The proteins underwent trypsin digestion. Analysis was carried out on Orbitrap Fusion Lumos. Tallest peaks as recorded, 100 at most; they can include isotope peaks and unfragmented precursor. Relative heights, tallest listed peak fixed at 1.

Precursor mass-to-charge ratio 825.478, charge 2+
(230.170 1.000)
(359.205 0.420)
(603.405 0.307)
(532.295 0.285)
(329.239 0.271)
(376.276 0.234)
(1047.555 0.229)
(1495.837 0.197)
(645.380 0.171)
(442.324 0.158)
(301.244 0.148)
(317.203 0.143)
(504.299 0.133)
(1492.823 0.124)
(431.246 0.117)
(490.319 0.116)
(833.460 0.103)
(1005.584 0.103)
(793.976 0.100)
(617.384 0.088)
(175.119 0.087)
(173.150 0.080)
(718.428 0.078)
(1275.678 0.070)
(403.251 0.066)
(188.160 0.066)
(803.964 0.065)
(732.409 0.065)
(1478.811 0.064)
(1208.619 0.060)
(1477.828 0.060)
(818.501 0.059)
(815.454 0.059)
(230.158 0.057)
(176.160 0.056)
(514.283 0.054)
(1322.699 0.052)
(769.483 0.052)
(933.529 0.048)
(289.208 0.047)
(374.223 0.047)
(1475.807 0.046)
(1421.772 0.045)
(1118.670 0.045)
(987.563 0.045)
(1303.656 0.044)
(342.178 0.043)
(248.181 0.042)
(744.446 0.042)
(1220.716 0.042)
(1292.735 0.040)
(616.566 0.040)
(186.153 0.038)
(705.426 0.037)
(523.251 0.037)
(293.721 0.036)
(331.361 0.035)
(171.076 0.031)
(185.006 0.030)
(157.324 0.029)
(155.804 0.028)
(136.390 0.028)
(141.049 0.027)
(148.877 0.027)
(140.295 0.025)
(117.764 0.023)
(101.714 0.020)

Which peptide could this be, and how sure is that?
[TMT6plex]-SNTISTVDLNK[TMT6plex], probability 0.99

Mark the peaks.
- cleaved tag, 230.17
- a1, 289.21
- b1, 317.20
- y1, 376.28
- a2, 403.25
- b2, 431.25
- y2, 490.32
- a3, 504.30
- b3-H2O, 514.28
- b3, 532.30
- y3, 603.41
- a4, 617.38
- b4, 645.38
- y4, 718.43
- b5, 732.41
- b6-H2O, 815.45
- b6, 833.46
- y7-H2O, 987.56
- y7, 1005.58
- b8, 1047.56
- y8, 1118.67

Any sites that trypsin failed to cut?
No, none.